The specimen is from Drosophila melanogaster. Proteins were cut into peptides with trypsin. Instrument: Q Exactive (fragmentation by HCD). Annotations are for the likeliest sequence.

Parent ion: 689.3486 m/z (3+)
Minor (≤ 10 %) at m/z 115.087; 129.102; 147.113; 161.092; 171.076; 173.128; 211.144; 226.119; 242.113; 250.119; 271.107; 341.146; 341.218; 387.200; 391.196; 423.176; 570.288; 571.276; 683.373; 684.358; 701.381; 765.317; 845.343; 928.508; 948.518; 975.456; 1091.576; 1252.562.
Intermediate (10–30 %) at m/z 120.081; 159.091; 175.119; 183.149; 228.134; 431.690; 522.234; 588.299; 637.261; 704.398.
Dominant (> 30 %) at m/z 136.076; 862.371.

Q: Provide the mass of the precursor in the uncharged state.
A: M = (m/z − 1.00728) × 3 = 2065.024 Da.

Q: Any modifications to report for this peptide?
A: None to report.

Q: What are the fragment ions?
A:
- 175.119: y1
- 391.196: y3
- 522.234: y4
- 637.261: y5
- 765.317: y6
- 862.371: y7
- 431.690: y7^2
- 975.456: y8
- 1252.562: y10
- 588.299: b6
- 701.381: b7
- 928.508: b9
- 1091.576: b10
- 845.343: y7-17
- 423.176: y7-17^2
- 171.076: b2-18
- 242.113: b3-18
- 570.288: b6-18
- 571.276: b6-17
- 683.373: b7-18
- 684.358: b7-17
- 161.092: a2
- 183.149: int LP-28
- 211.144: int LP
- 226.119: int PQ
- 228.134: int NL
- 341.146: int PQD
- 341.218: int NLI
- 136.076: Y immonium

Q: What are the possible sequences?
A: TSATNLIINYLPQDMTDR
Estimated confidence: 0.99

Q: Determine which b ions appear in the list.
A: b6, b7, b9 and b10.